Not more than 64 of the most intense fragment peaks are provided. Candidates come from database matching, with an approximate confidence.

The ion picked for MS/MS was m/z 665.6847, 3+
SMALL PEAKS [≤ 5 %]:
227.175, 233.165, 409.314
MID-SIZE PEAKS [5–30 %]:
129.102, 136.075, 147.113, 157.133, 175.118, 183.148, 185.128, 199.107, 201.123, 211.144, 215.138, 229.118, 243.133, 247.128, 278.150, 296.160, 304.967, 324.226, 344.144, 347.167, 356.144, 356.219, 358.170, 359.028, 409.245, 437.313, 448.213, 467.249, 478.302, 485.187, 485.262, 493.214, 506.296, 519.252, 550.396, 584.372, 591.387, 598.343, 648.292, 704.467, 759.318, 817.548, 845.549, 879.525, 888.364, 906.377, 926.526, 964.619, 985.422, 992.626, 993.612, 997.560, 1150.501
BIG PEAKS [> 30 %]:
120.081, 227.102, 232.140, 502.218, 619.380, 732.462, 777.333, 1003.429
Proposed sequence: LPPTPLLLFPEEEATN(+0.98)GR
Est. probability: 99%
Modified residues: deamidation on N16; Elemental formula: C91H143N21O29; Intensity explained: 79%; Backbone bonds with an ion: 15 of 17; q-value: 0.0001; Species: Mus musculus; Order not shown by the fragments: L1-P2, P3-T4
Ion assignments:
| m/z | ion |
|---|---|
| 120.081 | imm F |
| 175.118 | y1 |
| 183.148 | a2 |
| 199.107 | internal-PT |
| 211.144 | b2 |
| 227.102 | internal-PE |
| 227.175 | internal-LL |
| 232.140 | y2 |
| 278.150 | internal-PPT-H2O |
| 296.160 | internal-PPT |
| 324.226 | internal-PLL |
| 347.167 | y3 |
| 356.144 | internal-PEE |
| 409.245 | b4 |
| 437.313 | internal-PLLL |
| 448.213 | y4 |
| 478.302 | a5 |
| 485.187 | internal-PEEE |
| 493.214 | y9-H2O++ |
| 502.218 | y9++ |
| 506.296 | b5 |
| 519.252 | y5 |
| 591.387 | a6 |
| 619.380 | b6 |
| 648.292 | y6 |
| 704.467 | a7 |
| 732.462 | b7 |
| 759.318 | y7-H2O |
| 777.333 | y7 |
| 817.548 | a8 |
| 845.549 | b8 |
| 888.364 | y8-H2O |
| 906.377 | y8 |
| 985.422 | y9-H2O |
| 1003.429 | y9 |
| 1150.501 | y10 |

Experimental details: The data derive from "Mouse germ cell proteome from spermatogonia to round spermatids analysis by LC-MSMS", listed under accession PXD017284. The sample was taken from Mus musculus. Experimental condition: material: male germ cells; time: round spermatids; fraction: fraction 1. The digesting enzyme was trypsin. MS2 spectra: HCD, acquired on Q Exactive HF.